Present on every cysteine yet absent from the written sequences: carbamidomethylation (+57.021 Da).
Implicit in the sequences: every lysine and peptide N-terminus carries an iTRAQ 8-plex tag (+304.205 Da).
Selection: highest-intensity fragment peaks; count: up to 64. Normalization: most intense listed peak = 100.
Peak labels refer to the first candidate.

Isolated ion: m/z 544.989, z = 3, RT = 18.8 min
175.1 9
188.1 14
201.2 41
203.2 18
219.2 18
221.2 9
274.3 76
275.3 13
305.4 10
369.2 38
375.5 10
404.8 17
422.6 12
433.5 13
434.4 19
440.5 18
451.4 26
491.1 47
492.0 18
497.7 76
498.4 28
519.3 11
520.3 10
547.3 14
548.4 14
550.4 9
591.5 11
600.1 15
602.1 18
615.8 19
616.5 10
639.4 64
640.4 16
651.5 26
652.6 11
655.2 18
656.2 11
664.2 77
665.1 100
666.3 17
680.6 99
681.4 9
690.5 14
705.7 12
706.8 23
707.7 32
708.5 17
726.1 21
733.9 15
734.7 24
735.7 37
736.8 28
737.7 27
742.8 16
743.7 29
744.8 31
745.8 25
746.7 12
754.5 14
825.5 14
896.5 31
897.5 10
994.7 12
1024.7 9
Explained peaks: 175.1 y1 +R, 274.3 y2 +V, 639.4 y5 +VHE, 754.5 y6 +D, 825.5 y7 +A, 896.5 y8 +A, 994.7 b4, 497.7 b4²⁺, 547.3 b5²⁺ +V, 680.6 b7²⁺ +HE, 440.5 b3²⁺ or y8-NH3²⁺, 640.4 y5 iso1, 897.5 y8 iso1
Best candidate: KAADVHEVR (confident, 99%)
Modifications: only the fixed ones
Chemical formula: C57[13C]14H121N21[15N]2O20
Calculated monoisotopic mass: 1631.9569 Da
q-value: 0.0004
Observed mass: 1631.945 Da
Stretches of unproven order: H6-E7

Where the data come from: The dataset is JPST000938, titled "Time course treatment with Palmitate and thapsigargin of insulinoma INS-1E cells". This sample is of Rattus rattus origin. Sample conditions: material: INS-1E insulinoma cells; strain: INS-1E. Protein digestion was performed with trypsin. For these measurements the instrument was LTQ Orbitrap Velos and fragmentation was done by CID. MS2 resolution: low (0.5 m/z tolerance).